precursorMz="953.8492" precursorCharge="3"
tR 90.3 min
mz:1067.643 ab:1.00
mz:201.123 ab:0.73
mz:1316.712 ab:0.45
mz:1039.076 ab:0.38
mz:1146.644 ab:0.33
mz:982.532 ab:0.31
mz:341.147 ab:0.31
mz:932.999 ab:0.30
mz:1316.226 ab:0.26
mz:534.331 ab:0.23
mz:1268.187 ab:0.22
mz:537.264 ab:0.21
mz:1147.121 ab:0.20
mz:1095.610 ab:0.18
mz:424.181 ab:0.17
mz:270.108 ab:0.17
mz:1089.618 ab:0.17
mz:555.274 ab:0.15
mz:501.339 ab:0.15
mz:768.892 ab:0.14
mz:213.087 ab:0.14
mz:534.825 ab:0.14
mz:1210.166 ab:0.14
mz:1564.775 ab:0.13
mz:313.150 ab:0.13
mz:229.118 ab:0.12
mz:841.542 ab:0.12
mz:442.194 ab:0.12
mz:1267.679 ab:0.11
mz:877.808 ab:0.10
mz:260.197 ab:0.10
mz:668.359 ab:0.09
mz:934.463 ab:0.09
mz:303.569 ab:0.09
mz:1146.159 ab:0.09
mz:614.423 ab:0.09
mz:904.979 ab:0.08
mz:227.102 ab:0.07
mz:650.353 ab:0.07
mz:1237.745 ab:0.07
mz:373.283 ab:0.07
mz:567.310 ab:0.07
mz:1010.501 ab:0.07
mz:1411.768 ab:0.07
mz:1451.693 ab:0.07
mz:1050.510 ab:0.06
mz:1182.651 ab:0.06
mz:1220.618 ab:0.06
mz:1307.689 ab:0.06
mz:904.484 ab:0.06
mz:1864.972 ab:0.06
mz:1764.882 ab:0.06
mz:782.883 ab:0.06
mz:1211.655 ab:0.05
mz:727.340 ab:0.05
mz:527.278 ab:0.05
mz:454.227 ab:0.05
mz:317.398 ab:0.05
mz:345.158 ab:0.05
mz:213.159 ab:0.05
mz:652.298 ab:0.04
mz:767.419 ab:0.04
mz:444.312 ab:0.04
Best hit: no confident match
Precursor neutral mass: 2858.526 Da

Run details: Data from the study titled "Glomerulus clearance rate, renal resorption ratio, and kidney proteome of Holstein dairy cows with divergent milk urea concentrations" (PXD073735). Taxon: Bos taurus. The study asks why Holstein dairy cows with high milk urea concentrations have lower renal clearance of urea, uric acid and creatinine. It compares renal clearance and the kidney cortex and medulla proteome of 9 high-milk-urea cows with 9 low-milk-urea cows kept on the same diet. Sample conditions: strain: German Holstein; material: kidney cortex and medulla; medium: total mixed ration, 15% crude protein. Protease used: trypsin. The mass spectrometer used for acquisition was Q Exactive HF.